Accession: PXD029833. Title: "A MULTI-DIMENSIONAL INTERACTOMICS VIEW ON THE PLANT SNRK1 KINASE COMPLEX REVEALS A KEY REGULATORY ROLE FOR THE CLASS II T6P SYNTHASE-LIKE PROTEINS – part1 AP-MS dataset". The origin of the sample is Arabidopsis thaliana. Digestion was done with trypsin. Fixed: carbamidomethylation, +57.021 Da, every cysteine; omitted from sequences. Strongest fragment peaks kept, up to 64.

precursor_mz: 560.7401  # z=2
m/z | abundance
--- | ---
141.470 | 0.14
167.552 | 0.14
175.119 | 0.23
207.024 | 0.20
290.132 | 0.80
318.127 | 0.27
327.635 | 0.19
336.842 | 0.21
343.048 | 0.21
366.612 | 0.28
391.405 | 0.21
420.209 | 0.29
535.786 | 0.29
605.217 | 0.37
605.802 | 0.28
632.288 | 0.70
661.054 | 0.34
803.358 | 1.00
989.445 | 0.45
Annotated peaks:
- y4+, 420.209
- y6+ +PD, 632.288
- y8+ +GN, 803.358
- b2+ +MW, 318.127
- a2+, 290.132
Possible sequences:
* MWGNPDSGEK, probability 0.90
Mods: none; Calculated monoisotopic mass: 1119.4655 Da; Mass error: +0.1 ppm; Bonds covered: 3 of 9; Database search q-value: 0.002; Observed mass: 1119.466 Da; Residues whose order the peaks leave open: M1-W2, G3-N4, P5-D6, S7-K10